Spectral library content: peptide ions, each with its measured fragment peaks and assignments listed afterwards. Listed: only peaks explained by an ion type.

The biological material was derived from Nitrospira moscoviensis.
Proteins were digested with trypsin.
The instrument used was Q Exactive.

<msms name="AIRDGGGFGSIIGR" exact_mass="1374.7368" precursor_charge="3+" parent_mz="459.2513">
<Mz>112.087 117.066 120.080 145.060 157.108 157.133 158.092 173.115 173.128 175.118 185.128 199.180 201.123 205.096 215.113 227.174 229.657 232.139 240.133 258.144 292.677 328.197 341.226 345.223 371.228 456.253 542.302 545.338 570.300 584.349 596.312 599.323 602.359 627.318 652.857 746.390 774.386 803.410 831.405 890.446 900.428 918.436</Mz>
<h>3 2 100 5 2 7 7 2 11 21 2 5 4 3 9 2 3 27 7 6 5 7 4 65 2 2 2 18 4 10 3 12 38 47 2 15 7 5 7 5 8 6</h>
<assignment>"R-NH3 immonium" "GS-CO internal" "F immonium" "GS internal" "y(1)-H2O" "a(2)" "y(1)-NH3" "y(3)²⁺" "SI-CO internal" "y(1)" "b(2)" "II-CO internal" "SI internal" "GF internal" "y(2)-NH3" "II internal" "y(4)²⁺" "y(2)" "GSI-H2O internal" "GSI internal" "y(6)-H2O²⁺" "y(3)-NH3" "b(3)" "y(3)" "GSII internal" "b(4)" "a(6)" "y(5)" "b(6)" "y(6)-H2O" "y(12)²⁺" "a(7)" "y(6)" "b(7)" "y(13)²⁺" "a(8)" "b(8)" "a(9)" "b(9)" "a(10)" "b(10)-H2O" "b(10)"</assignment>
</msms>
Posterior probability: 0.99

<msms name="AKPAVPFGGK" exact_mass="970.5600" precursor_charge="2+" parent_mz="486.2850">
<Mz>70.066 72.081 84.081 120.081 129.102 147.113 200.139 261.154 268.165 386.720 505.273 604.340 772.428</Mz>
<h>20 9 35 9 100 10 9 8 7 15 38 6 11</h>
<assignment>"P immonium" "V immonium" "K-NH3 immonium" "F immonium" "y(1)-H2O" "y(1)" "b(2)" "y(3)" "PAV internal" "y(8)²⁺" "y(5)" "y(6)" "y(8)"</assignment>
</msms>
Posterior probability: 0.99